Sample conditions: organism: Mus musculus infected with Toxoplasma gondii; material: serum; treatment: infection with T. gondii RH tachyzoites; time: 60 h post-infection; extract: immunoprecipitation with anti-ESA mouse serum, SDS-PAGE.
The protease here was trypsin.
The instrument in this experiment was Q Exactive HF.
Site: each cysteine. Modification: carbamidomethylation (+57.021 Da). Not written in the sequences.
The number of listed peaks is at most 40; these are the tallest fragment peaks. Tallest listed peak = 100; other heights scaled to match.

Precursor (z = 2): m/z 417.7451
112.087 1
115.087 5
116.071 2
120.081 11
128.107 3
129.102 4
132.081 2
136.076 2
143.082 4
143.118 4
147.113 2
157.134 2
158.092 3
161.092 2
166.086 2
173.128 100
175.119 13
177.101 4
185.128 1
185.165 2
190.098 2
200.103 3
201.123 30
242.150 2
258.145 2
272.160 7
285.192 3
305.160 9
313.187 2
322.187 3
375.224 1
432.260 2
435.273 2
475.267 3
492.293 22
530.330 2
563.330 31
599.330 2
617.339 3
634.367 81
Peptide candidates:
* SLAAGLFR, secure
Formula: C38H63N11O10; Theoretical neutral mass: 833.4759 Da; Bond coverage: 6 of 7; Observed mass: 833.476 Da
Ion assignments:
* 112.087 = imm R-NH3
* 115.087 = internal-AA-CO
* 120.081 = imm F
* 143.082 = internal-AA
* 157.134 = internal-LA-CO
* 158.092 = y1-NH3
* 173.128 = a2
* 175.119 = y1
* 185.128 = internal-LA
* 200.103 = internal-AAG
* 201.123 = b2
* 242.150 = internal-AGL
* 272.160 = b3
* 305.160 = y2-NH3
* 313.187 = internal-LAAG
* 322.187 = y2
* 435.273 = y3
* 475.267 = y4-NH3
* 492.293 = y4
* 563.330 = y5
* 617.339 = y6-NH3
* 634.367 = y6